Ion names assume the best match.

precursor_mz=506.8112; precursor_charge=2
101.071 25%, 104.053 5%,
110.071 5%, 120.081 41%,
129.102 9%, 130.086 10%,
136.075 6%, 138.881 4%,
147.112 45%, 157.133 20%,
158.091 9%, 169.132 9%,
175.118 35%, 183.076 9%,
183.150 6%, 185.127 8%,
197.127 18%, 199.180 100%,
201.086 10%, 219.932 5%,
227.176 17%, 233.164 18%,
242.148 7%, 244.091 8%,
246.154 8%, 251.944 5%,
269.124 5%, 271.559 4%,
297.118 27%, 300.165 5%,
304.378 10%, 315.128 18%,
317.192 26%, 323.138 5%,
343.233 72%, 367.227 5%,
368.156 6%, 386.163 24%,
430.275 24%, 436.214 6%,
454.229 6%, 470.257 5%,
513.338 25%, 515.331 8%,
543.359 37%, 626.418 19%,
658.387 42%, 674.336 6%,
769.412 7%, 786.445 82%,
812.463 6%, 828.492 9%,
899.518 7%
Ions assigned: y1 175.118, y2 246.154, y3 317.192, y4 430.275, y5 543.359, y6 658.387, y7 786.445, y8 899.518, b2 227.176, b4 470.257, y1-NH3 158.091, y3-NH3 300.165, y7-NH3 769.412, a2 199.180, int(LA-CO) 157.133, int(LA) 185.127, int(IQ) 242.148, int(QD) 244.091, imm(Q) 101.071
Leading candidate: LIQDILAAR
Probability correct: 99%
PTMs: none
Calculated monoisotopic mass: 1011.6077 Da
Mass error: +0.2 ppm
Residues the ladder does not order: none

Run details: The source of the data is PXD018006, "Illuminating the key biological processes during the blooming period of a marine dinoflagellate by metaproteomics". Source organism: Prorocentrum donghaiense. Conditions of this sample: material: cells (field phytoplankton); setting: coastal sea, dinoflagellate bloom area; extract: tryptic peptides, high-pH reversed-phase fraction. Protease used: trypsin. Instrument: Q Exactive HF (fragmentation by HCD).